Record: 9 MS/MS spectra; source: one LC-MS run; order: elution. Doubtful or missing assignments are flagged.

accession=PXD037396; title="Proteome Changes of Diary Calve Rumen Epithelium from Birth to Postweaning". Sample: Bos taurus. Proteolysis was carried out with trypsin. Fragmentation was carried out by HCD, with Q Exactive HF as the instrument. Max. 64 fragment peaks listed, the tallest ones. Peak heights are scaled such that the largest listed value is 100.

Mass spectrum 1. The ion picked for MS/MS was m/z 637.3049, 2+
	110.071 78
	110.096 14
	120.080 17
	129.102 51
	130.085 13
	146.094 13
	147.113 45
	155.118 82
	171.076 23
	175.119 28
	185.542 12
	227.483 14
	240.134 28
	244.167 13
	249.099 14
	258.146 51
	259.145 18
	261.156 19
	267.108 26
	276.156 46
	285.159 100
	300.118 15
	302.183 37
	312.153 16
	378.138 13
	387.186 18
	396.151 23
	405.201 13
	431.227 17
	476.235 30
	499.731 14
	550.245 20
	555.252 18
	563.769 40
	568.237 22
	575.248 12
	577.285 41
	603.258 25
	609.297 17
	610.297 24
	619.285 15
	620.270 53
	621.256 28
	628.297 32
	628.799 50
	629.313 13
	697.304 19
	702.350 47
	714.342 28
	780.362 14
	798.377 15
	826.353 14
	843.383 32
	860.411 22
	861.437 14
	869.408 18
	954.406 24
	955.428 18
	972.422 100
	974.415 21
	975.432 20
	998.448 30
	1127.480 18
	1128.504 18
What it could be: no peptide assigned

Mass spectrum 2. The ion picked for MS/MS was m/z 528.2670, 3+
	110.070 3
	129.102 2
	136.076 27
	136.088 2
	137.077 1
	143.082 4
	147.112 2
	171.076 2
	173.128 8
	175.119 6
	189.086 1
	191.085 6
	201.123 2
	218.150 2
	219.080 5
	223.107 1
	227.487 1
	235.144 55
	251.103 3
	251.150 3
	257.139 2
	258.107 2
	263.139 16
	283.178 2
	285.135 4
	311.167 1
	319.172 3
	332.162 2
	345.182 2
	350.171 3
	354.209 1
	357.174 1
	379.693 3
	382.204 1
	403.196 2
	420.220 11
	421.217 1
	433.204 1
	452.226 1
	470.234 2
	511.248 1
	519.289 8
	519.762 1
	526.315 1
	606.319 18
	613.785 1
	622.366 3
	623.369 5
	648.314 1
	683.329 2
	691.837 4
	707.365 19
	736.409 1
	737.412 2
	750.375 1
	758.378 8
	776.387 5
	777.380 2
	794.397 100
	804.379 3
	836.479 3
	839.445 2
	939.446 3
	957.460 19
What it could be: unassigned

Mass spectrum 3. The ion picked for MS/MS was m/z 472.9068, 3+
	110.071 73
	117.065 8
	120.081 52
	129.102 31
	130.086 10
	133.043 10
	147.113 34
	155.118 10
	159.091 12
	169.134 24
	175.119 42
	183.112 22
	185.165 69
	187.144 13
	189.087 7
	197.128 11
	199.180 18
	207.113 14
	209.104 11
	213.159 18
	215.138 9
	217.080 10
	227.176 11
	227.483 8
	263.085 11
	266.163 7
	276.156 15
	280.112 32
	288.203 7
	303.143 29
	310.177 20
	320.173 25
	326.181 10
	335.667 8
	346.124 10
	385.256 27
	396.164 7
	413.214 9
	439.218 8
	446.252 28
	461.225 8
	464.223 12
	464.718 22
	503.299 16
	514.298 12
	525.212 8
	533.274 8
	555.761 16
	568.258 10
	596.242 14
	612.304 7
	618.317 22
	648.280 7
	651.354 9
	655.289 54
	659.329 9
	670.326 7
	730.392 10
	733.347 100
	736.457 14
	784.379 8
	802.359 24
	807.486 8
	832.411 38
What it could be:
- [+26.0157]-VGLEAHEEIHKE	30%
Peak annotations: 110.071 [immonium H]; 183.112 [b2]; 276.156 [y2]; 207.113 [y3^2]; 155.118 [a2]; 413.214 [y3]; 784.379 [y6]; 461.225 [y7^2]

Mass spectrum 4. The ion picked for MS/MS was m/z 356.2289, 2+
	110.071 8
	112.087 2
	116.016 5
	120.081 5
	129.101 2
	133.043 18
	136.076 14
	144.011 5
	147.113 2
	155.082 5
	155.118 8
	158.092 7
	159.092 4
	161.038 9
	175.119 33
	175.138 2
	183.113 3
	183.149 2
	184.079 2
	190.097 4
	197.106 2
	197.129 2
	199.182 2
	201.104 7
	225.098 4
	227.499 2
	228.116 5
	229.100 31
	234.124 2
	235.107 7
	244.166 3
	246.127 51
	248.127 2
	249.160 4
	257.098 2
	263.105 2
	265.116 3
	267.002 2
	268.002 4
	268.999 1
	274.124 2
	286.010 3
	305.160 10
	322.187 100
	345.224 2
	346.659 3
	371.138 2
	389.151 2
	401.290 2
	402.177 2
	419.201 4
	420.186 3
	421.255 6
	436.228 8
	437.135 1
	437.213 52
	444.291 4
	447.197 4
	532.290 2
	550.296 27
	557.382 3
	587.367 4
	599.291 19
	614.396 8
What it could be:
- PGIVGIR	30%
- PGLVGLR	30%
Peak annotations (first sequence): 175.119 [y1]; 614.396 [y6]; 158.092 [y1-NH3]; 155.082 [b2]; 444.291 [y4]; 557.382 [y5]; 345.224 [y3]; 112.087 [immonium R-NH3]

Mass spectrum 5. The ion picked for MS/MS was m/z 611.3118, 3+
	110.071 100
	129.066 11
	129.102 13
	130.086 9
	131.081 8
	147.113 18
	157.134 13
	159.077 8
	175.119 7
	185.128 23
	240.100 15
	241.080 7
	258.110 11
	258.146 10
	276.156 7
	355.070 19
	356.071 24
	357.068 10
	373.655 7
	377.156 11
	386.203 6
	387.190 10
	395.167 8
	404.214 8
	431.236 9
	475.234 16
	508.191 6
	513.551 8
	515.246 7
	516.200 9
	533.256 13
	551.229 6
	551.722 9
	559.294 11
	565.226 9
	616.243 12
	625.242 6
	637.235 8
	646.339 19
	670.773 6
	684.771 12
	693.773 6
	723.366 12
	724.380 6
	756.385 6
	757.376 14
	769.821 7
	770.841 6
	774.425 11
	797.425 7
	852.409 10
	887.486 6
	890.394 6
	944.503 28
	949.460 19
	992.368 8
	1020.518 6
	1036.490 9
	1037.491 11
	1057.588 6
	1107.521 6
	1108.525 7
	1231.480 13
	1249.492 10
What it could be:
- KEEQIEVSTRENVN[+0.9840]R	30%
- KEEQIEVSTREN[+0.9840]VNR	30%
Peak annotations (first sequence): 757.376 [b6]; 723.366 [y12^2]; 258.146 [b2]; 852.409 [y14^2]; 387.190 [b3]; 515.246 [b4]; 175.119 [y1]

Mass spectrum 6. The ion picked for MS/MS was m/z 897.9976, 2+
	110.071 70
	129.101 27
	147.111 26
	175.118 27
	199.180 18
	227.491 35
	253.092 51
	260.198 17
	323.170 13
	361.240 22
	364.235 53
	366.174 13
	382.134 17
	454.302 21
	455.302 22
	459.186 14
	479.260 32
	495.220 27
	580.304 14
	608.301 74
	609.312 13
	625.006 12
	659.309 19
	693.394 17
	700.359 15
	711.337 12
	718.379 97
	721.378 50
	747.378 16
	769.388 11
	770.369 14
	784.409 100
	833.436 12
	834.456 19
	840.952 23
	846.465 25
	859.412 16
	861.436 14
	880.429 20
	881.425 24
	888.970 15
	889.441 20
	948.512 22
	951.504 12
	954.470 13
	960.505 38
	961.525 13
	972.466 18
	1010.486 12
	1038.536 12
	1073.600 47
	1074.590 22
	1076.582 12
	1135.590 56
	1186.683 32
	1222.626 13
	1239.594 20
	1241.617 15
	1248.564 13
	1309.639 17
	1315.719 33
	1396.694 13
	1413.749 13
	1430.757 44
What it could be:
- ILHDEILNKPMETLK via the M+1 peak	99%
Protein match: UDP-N-acetylglucosamine transporter (SLC35A3, Q6YC49); Residues whose order the peaks leave open: P10-E12
Peak annotations: 784.409 [y13^2]; 718.379 [y6]; 608.301 [b5]; 110.071 [immonium H]; 364.235 [b3]; 253.092 [internal HD]; 721.378 [b6]; 1073.600 [y9]; 1430.757 [y12]; 960.505 [y8]; 1315.719 [y11]; 479.260 [b4]; 1186.683 [y10]; 495.220 [internal LHDE]; 129.101 [y1-H2O]; 147.111 [y1]; 846.465 [y7]; 840.952 [y14^2]; 361.240 [y3]; 948.512 [b8]; 834.456 [b7]; 199.180 [a2]; 260.198 [y2]; 693.394 [a6]; 382.134 [internal HDE]; 888.970 [precursor-NH3^2]; 700.359 [y6-H2O]; 459.186 [internal PMET]; 580.304 [a5]; 1413.749 [y12-NH3]; 366.174 [internal LHD]

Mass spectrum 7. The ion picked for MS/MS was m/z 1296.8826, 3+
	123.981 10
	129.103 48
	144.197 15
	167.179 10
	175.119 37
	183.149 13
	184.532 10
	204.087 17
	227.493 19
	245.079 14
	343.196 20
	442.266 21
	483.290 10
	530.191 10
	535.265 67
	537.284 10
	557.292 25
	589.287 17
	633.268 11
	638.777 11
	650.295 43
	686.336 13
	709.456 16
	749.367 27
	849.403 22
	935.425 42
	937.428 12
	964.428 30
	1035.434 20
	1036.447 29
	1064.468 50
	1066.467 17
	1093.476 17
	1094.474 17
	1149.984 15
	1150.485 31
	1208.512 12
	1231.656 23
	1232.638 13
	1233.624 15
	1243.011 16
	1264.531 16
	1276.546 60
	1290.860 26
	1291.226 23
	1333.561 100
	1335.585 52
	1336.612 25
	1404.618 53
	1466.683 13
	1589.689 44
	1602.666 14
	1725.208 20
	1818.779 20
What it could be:
- KVDVDEYDENKFVDEEDGGDGQAGPDEGEVDSC[+57.0215]LR via the M+1 peak	70%
- KVDVDEYDEN[+0.9840]KFVDEEDGGDGQAGPDEGEVDSC[+57.0215]LR	20%
Protein match: Actin-related protein 2/3 complex subunit 5 (ARPC5, G3MXC8)
Peak annotations (first sequence): 1333.561 [y12]; 535.265 [y4]; 1276.546 [y11]; 1404.618 [y13]; 1335.585 [b11]; 1064.468 [y9]; 1589.689 [y15]; 650.295 [y5]; 935.425 [y8]; 175.119 [y1]; 1150.485 [b20^2 M+1]; 964.428 [b8]; 749.367 [y6]; 1290.860 [precursor-NH3^3]; 557.292 [b5]; 849.403 [b7]; 442.266 [b4]; 343.196 [b3]; 1818.779 [y18]; 1035.434 [b17^2]; 1094.474 [b9 M+1]; 1093.476 [b9]; 1149.984 [b20^2]; 245.079 [internal DE]; 686.336 [b6]; 633.268 [y5-NH3]; 638.777 [y11^2]

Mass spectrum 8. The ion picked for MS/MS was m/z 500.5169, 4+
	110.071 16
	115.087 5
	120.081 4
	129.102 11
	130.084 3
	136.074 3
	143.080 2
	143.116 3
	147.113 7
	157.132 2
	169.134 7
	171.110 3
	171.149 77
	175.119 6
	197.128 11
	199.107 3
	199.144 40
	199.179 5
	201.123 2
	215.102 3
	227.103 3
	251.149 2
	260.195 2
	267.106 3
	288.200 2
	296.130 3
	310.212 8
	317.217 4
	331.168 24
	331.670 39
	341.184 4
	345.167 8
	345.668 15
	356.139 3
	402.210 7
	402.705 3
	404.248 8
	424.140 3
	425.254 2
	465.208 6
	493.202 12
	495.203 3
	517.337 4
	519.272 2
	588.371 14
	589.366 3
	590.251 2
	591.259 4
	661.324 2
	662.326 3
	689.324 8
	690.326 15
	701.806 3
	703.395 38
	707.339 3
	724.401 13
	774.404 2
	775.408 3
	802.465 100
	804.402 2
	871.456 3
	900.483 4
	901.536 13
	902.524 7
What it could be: not identified

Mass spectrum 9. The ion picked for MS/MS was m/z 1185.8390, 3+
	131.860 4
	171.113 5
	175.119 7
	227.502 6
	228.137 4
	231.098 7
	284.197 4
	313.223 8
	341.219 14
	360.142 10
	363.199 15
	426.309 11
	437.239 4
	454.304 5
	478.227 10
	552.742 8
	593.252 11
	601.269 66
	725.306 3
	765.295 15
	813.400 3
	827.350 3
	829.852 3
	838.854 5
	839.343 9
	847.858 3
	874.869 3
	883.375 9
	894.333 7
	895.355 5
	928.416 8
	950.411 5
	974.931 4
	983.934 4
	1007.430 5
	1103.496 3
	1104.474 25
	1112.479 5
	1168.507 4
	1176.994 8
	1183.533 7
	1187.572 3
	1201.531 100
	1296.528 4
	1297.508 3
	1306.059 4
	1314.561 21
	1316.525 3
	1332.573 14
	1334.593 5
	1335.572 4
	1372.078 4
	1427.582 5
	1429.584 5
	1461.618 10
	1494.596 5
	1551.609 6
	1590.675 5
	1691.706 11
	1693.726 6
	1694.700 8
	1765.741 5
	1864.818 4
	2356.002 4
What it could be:
- LGLGIDEDDPTADDSSAAVTEEMPPLEGDDDTSR plus a sodium ion in place of a proton (+21.982 Da), site not determined	90%
Protein match: Heat shock protein HSP 90-alpha (HSP90AA1, Q76LV2)
Peak annotations: 1201.531 [y11]; 601.269 [y11^2]; 1104.474 [y10]; 1314.561 [y25^2]; 363.199 [y3]; 765.295 [y7]; 341.219 [b4]; 1332.573 [y12]; 426.309 [a5]; 593.252 [y5]; 1691.706 [y15]; 360.142 [internal TEE]; 1461.618 [y13]; 478.227 [y4]; 928.416 [b9]; 552.742 [y10^2]; 313.223 [a4]; 1694.700 [b17]; 894.333 [y8]; 1183.533 [y11-H2O]; 231.098 [internal TE]; 175.119 [y1]; 1551.609 [y29^2]; 454.304 [b5]; 1590.675 [y14]; 1429.584 [y27^2]; 171.113 [b2]; 1007.430 [y9]; 1765.741 [b18]; 437.239 [internal PPLE]; 228.137 [internal GLG]; 1372.078 [y26^2]; 284.197 [b3]; 1864.818 [b19]; 813.400 [b8]